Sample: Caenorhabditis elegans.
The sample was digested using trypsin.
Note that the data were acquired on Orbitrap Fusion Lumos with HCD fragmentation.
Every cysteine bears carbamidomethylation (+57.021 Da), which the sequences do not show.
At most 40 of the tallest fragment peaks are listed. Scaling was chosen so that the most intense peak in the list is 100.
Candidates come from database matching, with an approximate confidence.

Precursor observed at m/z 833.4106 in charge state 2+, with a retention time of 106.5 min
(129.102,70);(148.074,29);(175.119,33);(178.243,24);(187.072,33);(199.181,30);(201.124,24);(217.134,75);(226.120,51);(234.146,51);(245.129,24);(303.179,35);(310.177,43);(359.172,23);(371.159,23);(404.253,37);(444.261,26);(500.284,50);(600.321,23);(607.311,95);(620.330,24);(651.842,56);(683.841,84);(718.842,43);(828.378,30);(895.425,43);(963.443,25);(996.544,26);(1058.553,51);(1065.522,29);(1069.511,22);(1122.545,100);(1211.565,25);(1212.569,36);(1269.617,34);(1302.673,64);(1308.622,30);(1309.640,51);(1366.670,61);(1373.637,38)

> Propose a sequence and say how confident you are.
GEIPFGGIQM[+15.9949]TDGISK 0.99

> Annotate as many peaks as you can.
y2 +SK 234.15
y4 +GI 404.25
y6 +TD 620.33
y8 +QM[+15.9949] 895.43
y10 +GI 1065.52
y11 +G 1122.55
y12 +F 1269.62
y13 +P 1366.67
y13^2 683.84
b2 +GE 187.07
y1-H2O 129.10
y11-CH4SO 1058.55
y13-CH4SO 1302.67
y13-CH4SO^2 651.84
internal PFGG 359.17

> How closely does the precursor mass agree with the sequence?
Error -0.8 ppm vs. calculated m/z 833.4113.

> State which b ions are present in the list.
b2.